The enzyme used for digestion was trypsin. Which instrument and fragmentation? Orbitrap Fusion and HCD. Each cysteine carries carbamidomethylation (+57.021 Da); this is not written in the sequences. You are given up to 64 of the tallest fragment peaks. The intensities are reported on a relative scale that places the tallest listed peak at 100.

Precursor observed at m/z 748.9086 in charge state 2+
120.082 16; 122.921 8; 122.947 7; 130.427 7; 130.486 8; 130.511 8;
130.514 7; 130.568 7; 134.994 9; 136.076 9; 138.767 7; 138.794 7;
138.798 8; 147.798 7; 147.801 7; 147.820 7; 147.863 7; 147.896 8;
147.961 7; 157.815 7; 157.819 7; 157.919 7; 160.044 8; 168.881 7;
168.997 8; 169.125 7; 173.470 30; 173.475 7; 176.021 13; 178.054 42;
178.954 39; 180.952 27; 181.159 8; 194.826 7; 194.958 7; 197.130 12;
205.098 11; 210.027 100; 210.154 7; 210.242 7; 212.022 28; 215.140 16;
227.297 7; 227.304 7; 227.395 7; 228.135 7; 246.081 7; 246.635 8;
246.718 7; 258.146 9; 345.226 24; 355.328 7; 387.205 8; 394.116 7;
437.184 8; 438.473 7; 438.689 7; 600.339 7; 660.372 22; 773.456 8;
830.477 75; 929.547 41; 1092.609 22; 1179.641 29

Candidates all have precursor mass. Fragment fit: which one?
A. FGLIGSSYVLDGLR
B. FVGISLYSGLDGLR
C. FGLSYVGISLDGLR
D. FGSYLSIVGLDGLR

Result: C, FGLSYVGISLDGLR.

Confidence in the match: almost certain
Assigned peaks:
mz,ion
345.23,y3
660.37,y6
773.46,y7
830.48,y8
929.55,y9
1092.61,y10
1179.64,y11
205.10,b2
387.21,b4-H2O
258.15,internal GLS
120.08,imm F
136.08,imm Y